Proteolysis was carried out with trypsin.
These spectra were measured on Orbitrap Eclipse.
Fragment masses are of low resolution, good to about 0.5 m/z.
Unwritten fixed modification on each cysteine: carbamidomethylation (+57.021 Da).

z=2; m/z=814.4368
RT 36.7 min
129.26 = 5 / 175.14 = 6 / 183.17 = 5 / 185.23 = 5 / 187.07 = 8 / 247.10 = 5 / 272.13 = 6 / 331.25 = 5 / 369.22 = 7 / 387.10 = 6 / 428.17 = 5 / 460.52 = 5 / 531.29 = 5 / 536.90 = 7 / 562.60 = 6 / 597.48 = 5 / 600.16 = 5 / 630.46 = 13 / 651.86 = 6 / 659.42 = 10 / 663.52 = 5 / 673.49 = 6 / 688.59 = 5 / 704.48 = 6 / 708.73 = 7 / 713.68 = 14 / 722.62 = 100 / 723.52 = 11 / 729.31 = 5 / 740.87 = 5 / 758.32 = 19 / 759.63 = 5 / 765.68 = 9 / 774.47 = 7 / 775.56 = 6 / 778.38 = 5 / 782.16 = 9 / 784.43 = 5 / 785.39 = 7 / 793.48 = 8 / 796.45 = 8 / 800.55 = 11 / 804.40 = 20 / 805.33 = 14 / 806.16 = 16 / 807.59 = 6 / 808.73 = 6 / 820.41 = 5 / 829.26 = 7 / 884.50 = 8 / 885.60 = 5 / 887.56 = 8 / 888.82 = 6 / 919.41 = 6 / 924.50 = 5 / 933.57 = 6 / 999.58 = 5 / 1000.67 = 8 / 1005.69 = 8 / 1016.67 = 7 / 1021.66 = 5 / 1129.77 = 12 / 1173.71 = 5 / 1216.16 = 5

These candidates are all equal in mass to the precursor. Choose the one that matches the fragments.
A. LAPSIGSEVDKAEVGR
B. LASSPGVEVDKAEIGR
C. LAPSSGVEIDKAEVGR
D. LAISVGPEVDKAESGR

Candidate C. Matches (b and y ions) = 12 for A, 8 for B, 14 for C and 4 for D.

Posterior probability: 99%
Peaks accounted for:
175.14  y1
185.23  b2
331.25  y3
369.22  b4
531.29  y5
630.46  y12++
659.42  y6
713.68  y14-H2O++
722.62  y14++
758.32  y15++
774.47  y7
887.56  y8
999.58  y9-NH3
1016.67  y9